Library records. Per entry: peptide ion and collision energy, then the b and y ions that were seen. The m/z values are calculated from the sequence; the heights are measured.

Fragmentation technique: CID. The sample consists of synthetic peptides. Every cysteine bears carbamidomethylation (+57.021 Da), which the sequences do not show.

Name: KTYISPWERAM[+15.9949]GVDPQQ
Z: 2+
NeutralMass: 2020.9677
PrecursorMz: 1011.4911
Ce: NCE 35
mz_array: [1146.521, 1650.794, 876.461, 938.457, 372.188, 825.901, 1429.653, 1535.767, 487.215, 947.444, 715.330, 1516.685, 1379.678, 874.427, 643.305, 896.920, 1232.642, 506.297, 593.329, 768.387, 790.340, 1161.605, 1747.847]
intensity_array: [999, 599, 410, 320, 240, 130, 110, 90, 80, 80, 70, 70, 60, 50, 40, 30, 30, 20, 20, 20, 20, 20, 20]
ann: ["y10", "b14", "b7", "b16++", "y3", "b14++", "y12", "b13", "y4", "y16++", "y12++", "y13", "b11", "b15++", "y6", "y15++", "b10", "b4", "b5", "b13++", "y7", "b9", "b15"]

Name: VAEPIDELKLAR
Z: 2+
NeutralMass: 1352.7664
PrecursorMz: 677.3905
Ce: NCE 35
mz_array: [527.816, 1054.625, 592.338, 844.489, 627.856, 729.462, 359.240, 487.335, 600.419, 300.155, 625.319, 957.573, 1183.668, 246.156, 422.748, 510.292, 867.446, 1179.662, 479.290, 754.362, 995.541, 1108.625]
intensity_array: [999, 310, 170, 120, 100, 90, 60, 50, 40, 30, 30, 30, 30, 20, 20, 20, 20, 20, 10, 10, 10, 10]
ann: ["y9++", "y9", "y10++", "y7", "y11++", "y6", "y3", "y4", "y5", "b3", "b6", "y8", "y10", "y2", "y7++", "b5", "b8", "b11", "y8++", "b7", "b9", "b10"]

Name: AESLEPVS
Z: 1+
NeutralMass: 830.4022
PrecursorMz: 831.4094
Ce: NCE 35
mz_array: [726.367, 530.246, 302.171, 431.214, 631.330, 627.298, 401.203, 288.119, 544.298]
intensity_array: [999, 849, 519, 110, 90, 70, 60, 20, 20]
ann: ["b7", "b5", "y3", "y4", "y6", "b6", "b4", "b3", "y5"]

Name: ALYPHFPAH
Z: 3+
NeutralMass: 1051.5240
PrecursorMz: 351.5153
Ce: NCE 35
mz_array: [434.709, 304.651, 185.128, 491.251, 156.077, 227.114, 471.235, 291.655, 324.167]
intensity_array: [999, 220, 120, 110, 20, 20, 20, 10, 10]
ann: ["y7++", "y5++", "b2", "y8++", "y1", "y2", "y4", "b5++", "y3"]

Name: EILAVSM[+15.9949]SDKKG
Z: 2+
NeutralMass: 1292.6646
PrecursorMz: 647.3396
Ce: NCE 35
mz_array: [526.324, 609.824, 768.356, 867.424, 332.229, 938.461, 545.776, 962.450, 427.255, 582.818, 1051.545, 1090.545, 534.288, 204.134, 243.134, 469.734, 356.218, 434.216, 613.356, 681.324, 760.391, 847.423, 447.256, 341.165, 384.681]
intensity_array: [999, 999, 825, 478, 434, 391, 326, 282, 239, 217, 217, 217, 195, 174, 174, 152, 130, 130, 130, 130, 87, 87, 65, 43, 22]
ann: ["b5", "b11++", "y7", "y8", "y3", "y9", "b10++", "b9", "b4", "y11++", "y10", "b10", "y5", "y2", "b2", "y9++", "b3", "y8++", "b6", "y6", "b7", "b8", "y4", "y6++", "y7++"]

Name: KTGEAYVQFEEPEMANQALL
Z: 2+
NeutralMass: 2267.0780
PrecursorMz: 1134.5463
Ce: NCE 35
mz_array: [1282.595, 986.498, 1068.999, 1012.457, 749.383, 877.441, 1153.552, 976.938, 1024.510, 1115.540, 1391.651, 1519.710, 650.314, 855.888, 1710.768, 1244.583, 1639.731, 1508.690, 487.251, 1618.778, 629.362, 760.402, 1824.811, 558.325, 820.369, 912.909, 416.214, 889.445, 1379.648, 1781.841, 444.282]
intensity_array: [999, 779, 709, 589, 330, 320, 290, 260, 240, 170, 170, 150, 120, 120, 120, 100, 100, 90, 50, 50, 40, 40, 40, 30, 30, 30, 20, 20, 20, 20, 10]
ann: ["b11", "y9", "b19++", "b18++", "b7", "b8", "b10", "b17++", "b9", "y10", "y12", "y13", "b6", "b15++", "b15", "y11", "b14", "b13", "b5", "y14", "y6", "y7", "b16", "y5", "b14++", "b16++", "b4", "y8", "b12", "y15", "y4"]

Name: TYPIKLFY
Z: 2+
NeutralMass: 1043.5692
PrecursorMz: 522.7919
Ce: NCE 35
mz_array: [780.465, 390.736, 265.118, 863.503, 182.081]
intensity_array: [999, 709, 340, 30, 20]
ann: ["y6", "y6++", "b2", "b7", "y1"]

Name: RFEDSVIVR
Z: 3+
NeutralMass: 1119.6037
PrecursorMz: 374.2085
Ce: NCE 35
mz_array: [387.271, 367.677, 344.703, 194.139, 274.187, 424.219, 635.278, 243.674, 318.143, 486.340, 734.347, 175.119, 304.177, 217.113, 287.190, 433.219, 473.753, 548.246, 573.372]
intensity_array: [999, 390, 280, 240, 220, 210, 210, 120, 110, 100, 100, 70, 40, 20, 20, 20, 20, 20, 20]
ann: ["y3", "b6++", "y6++", "y3++", "y2", "b7++", "b5", "y4++", "b5++", "y4", "b6", "y1", "b2", "b3++", "y5++", "b3", "b8++", "b4", "y5"]

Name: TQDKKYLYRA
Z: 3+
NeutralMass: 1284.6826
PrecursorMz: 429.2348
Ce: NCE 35
mz_array: [528.795, 471.282, 409.219, 522.303, 407.235, 685.367, 345.140, 343.187, 230.114, 382.701, 601.330, 592.825, 301.169, 520.774, 598.825, 813.462, 439.243, 473.235, 246.156, 261.655]
intensity_array: [999, 854, 838, 660, 532, 467, 403, 322, 258, 242, 226, 210, 161, 161, 161, 129, 81, 48, 32, 32]
ann: ["y8++", "y7++", "y3", "y4", "y6++", "y5", "b3", "y5++", "b2", "b6++", "b5", "y9++", "b5++", "b8++", "b9++", "y6", "b7++", "b4", "y2", "y4++"]

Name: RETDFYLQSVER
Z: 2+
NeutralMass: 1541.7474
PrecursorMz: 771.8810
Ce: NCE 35
mz_array: [1041.536, 502.226, 1368.643, 812.357, 1257.611, 894.468, 1053.500, 731.405, 925.441, 1386.654, 618.321, 684.825, 649.294, 1239.600, 286.151, 570.770, 693.830, 403.230, 490.262, 527.254, 629.309, 366.206, 463.224, 578.785, 1156.563, 387.199, 406.682, 620.304, 1140.532, 521.272]
intensity_array: [999, 725, 273, 116, 116, 105, 105, 95, 95, 84, 74, 74, 63, 63, 53, 53, 53, 42, 42, 42, 42, 32, 32, 32, 32, 21, 21, 21, 21, 11]
ann: ["y8", "b4", "b11", "b6", "y10", "y7", "b8", "y6", "b7", "y11", "y5", "b11++", "b5", "b10", "b2", "b9++", "y11++", "y3", "y4", "b8++", "y10++", "y6++", "b7++", "y9++", "y9", "b3", "b6++", "b10++", "b9", "y8++"]

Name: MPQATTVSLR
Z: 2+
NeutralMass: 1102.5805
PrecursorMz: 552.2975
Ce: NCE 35
mz_array: [486.777, 747.436, 676.399, 875.495, 375.235, 575.351, 438.251, 474.303, 972.547, 428.196, 529.244, 357.159, 175.119, 229.101, 288.203, 729.360, 338.703, 630.292, 816.392]
intensity_array: [999, 360, 280, 200, 150, 140, 130, 110, 110, 90, 90, 80, 30, 30, 30, 30, 20, 20, 20]
ann: ["y9++", "y7", "y6", "y8", "y3", "y5", "y8++", "y4", "y9", "b4", "b5", "b3", "y1", "b2", "y2", "b7", "y6++", "b6", "b8"]

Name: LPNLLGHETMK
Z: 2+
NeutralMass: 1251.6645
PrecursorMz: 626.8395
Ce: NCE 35
mz_array: [570.298, 702.324, 815.408, 608.377, 1042.535, 438.271, 521.771, 325.187, 928.492, 551.355, 1106.566, 645.302, 553.787, 745.436, 874.478, 379.201, 508.244, 975.526, 211.144, 278.153, 1139.588, 464.750]
intensity_array: [999, 599, 390, 230, 180, 170, 170, 140, 130, 120, 120, 100, 90, 90, 90, 70, 70, 60, 30, 30, 20, 10]
ann: ["y10++", "y6", "y7", "b6", "y9", "b4", "y9++", "b3", "y8", "b5", "b10", "y5", "b10++", "b7", "b8", "y3", "y4", "b9", "b2", "y2", "y10", "y8++"]